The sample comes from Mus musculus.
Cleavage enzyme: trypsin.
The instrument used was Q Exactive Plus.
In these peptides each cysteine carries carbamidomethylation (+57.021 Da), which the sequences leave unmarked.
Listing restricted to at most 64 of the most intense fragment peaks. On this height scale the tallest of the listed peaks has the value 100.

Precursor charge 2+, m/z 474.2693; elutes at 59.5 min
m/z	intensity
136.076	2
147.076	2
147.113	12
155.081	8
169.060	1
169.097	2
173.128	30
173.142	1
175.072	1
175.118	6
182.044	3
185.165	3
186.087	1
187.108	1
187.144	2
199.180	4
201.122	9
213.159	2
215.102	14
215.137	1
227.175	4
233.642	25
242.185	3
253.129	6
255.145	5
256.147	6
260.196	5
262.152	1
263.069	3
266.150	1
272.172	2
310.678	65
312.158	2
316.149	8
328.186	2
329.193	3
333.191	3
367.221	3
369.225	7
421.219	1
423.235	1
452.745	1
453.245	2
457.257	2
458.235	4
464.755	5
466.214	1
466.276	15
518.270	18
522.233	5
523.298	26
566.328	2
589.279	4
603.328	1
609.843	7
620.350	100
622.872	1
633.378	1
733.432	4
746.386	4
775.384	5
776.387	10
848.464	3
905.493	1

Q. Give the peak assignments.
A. 175.118 y1 +R; 272.172 y2 +P; 369.225 y3 +P; 466.276 y4 +P; 233.642 y4^2; 523.298 y5 +G; 262.152 y5^2; 620.350 y6 +P; 310.678 y6^2; 733.432 y7 +I; 367.221 y7^2; 848.464 y8 +D; 215.102 b2 +VD; 328.186 b3 +I; 255.145 y2-NH3; 603.328 y6-NH3; 187.108 a2; 155.081 internal PG

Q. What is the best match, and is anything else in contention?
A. VDIPGPPPR 0.99

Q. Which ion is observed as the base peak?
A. m/z 620.350 represents y6, namely the last 6 residues (PGPPPR), charge 1+.

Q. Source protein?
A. Kelch domain-containing protein 4 (Klhdc4, Q921I2), residues 110 to 118.